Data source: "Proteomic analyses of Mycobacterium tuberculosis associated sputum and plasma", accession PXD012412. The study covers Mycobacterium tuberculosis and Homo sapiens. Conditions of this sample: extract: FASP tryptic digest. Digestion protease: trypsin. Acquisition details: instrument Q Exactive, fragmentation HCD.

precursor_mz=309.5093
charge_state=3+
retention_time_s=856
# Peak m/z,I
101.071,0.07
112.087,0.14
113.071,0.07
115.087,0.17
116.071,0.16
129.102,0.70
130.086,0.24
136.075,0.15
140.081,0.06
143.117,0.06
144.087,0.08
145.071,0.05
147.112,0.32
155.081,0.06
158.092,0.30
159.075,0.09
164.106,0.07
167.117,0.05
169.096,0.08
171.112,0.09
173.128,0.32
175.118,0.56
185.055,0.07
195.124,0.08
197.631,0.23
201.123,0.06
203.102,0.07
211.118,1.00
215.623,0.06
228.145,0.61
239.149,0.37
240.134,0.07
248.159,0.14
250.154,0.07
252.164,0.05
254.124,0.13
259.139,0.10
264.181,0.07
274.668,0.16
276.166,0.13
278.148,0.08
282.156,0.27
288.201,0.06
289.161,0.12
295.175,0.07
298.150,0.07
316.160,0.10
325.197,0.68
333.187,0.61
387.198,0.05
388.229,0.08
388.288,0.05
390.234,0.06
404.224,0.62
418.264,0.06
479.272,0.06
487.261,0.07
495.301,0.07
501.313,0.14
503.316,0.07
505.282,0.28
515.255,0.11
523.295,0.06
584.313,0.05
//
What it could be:
1) ARPPTAGTR, probability 0.99
Matched intensity: 48%; Bond coverage: 6 of 8; Neutral mass: 925.506 Da; Stretches of unproven order: A1-R2, P4-T5
Identified fragments: 112.087 (immonium R-NH3) | 158.092 (y1-NH3) | 159.075 (int GT) | 175.118 (y1) | 211.118 (b2-NH3) | 228.145 (b2) | 259.139 (y2-NH3) | 276.166 (y2) | 289.161 (b6-NH3^2) | 316.160 (y3-NH3) | 325.197 (b3) | 333.187 (y3) | 387.198 (y4-NH3) | 404.224 (y4) | 487.261 (y5-H2O) | 495.301 (a5) | 523.295 (b5) | 584.313 (y6-H2O)